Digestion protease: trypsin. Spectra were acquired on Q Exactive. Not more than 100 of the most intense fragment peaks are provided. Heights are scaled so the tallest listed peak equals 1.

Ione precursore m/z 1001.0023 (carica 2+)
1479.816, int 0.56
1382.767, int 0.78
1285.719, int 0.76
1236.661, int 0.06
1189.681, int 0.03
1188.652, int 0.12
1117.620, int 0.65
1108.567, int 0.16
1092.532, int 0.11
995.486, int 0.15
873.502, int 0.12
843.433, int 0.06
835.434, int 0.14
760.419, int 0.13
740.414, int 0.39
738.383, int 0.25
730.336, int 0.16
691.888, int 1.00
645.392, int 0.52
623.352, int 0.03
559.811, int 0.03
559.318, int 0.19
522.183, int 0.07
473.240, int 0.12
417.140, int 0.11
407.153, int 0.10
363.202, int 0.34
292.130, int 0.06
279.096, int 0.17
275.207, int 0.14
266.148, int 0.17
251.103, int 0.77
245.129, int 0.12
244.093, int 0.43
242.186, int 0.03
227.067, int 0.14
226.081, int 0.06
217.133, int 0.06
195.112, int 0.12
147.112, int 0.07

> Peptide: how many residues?
Number of residues: 18.

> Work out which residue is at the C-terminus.
Residue: lysine (K).

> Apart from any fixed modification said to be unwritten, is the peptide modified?
No modification to report.

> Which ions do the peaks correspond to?
y_1 (147.112); internal PP (195.112); internal PF-CO (217.133); internal LK (242.186); internal QD (244.093); internal PF (245.129); a_2 (251.103); internal PPA (266.148); y_2 (275.207); b_2 (279.096); internal YQ (292.130); internal PPPA (363.202); b_3 (407.153); internal PFID (473.240); b_4 (522.183); y_10++ (559.318); internal PPAPFI (623.352); y_6 (645.392); y_13++ (691.888); y_14++ (740.414); y_7 (760.419); y_8 (873.502); y_10 (1117.620); y_11 (1188.652); y_12 (1285.719); y_13 (1382.767); y_14 (1479.816)

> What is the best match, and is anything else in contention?
DYQDPPPAPFIDGAELKK (99%)